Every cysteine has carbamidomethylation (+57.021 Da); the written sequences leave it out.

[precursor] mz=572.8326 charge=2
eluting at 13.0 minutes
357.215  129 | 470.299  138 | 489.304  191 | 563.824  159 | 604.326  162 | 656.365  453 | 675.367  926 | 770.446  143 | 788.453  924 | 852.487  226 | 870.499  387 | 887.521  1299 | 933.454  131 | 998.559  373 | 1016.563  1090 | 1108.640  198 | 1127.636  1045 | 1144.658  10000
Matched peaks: 357.215 = b(3), 470.299 = b(4), 489.304 = y(4), 563.824 = parent-H2O^2, 604.326 = y(5), 656.365 = b(6), 675.367 = y(6), 770.446 = y(7)-H2O, 788.453 = y(7), 852.487 = b(8)-H2O, 870.499 = b(8), 887.521 = y(8), 998.559 = b(9), 1016.563 = y(9), 1144.658 = parent
Proposed peptide: KEVIADLTQK [very strong]
Formula: C50H89N13O17 | Monoisotopic mass: 1143.6499 Da | Mass error: +0.6 ppm | Share of listed intensity explained: 92%

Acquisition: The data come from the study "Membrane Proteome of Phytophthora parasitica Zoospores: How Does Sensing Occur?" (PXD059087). organism=Phytophthora nicotianae. Sample conditions: material: zoospore cell body membrane fraction; time: zoospore stage; medium: V8 liquid medium, then 2% water agar for 7 days, zoospores released in water; extract: membrane-enriched (Mem-PER), SDS-PAGE gel band in-gel tryptic digest. Digest: trypsin. MS used: timsTOF Pro.